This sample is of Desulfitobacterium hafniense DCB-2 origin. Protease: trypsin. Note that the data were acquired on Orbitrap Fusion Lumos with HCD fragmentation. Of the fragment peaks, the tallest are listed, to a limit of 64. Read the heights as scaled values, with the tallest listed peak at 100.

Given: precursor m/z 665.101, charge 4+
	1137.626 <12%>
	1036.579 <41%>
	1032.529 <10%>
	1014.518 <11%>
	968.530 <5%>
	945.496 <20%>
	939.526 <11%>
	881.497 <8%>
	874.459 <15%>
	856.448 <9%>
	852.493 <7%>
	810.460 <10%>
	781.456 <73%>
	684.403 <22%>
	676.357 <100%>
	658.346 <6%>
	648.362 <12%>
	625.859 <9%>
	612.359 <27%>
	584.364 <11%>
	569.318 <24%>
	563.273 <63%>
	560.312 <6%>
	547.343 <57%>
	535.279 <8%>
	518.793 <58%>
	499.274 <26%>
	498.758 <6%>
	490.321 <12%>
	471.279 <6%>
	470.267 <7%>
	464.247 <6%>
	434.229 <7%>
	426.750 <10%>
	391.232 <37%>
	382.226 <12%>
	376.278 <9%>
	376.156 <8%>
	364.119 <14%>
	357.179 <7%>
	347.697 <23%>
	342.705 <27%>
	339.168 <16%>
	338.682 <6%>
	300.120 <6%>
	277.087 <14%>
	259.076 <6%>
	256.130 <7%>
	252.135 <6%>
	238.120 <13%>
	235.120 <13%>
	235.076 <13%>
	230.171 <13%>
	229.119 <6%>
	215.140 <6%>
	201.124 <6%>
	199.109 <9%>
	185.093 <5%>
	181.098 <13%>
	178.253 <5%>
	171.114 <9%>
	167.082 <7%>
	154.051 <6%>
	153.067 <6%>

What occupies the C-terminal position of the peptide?
Lysine, K.

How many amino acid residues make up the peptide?
A total of 21 residues.

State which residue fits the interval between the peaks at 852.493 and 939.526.
The interval measures 87.033 and matches serine (S), residue mass 87.032.

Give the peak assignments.
376.28 y1, 490.32 y2, 547.34 y3, 684.40 y4, 342.71 y4++, 781.46 y5, 391.23 y5++, 852.49 y6, 426.75 y6++, 939.53 y7, 470.27 y7++, 1036.58 y8, 518.79 y8++, 1137.63 y9, 569.32 y9++, 625.86 y10++, 434.23 b2, 563.27 b3, 676.36 b4, 874.46 b6, 945.50 b7, 1032.53 b8, 560.31 y9-H2O++, 499.27 b3-CH4SO, 612.36 b4-CH4SO, 658.35 b4-H2O, 810.46 b6-CH4SO, 856.45 b6-H2O, 881.50 b7-CH4SO, 968.53 b8-CH4SO, 1014.52 b8-H2O, 535.28 a3, 648.36 a4, 167.08 internal PS-H2O, 171.11 internal PT-CO, 181.10 internal PT-H2O, 185.09 internal PS, 199.11 internal PT, 201.12 internal EV-CO, 215.14 internal IT, 229.12 internal EV, 235.08 internal SM[Oxidation], 235.12 internal PH, 238.12 internal PSA-H2O, 256.13 internal PSA, 259.08 internal M[Oxidation]E-H2O, 277.09 internal M[Oxidation]E, 357.18 internal PTAS, 364.12 internal SM[Oxidation]E, 376.16 internal M[Oxidation]EV, 230.17 intact tag

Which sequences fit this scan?
[TMT6plex]-GM[Oxidation]ELPTASM[Oxidation]EVITPSAPHGNK[TMT6plex]
Probability: 0.99

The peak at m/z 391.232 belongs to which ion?
The ion y5++ gives the peak at m/z 391.232; it corresponds to the last 5 residues (PHGNK), charge 2+.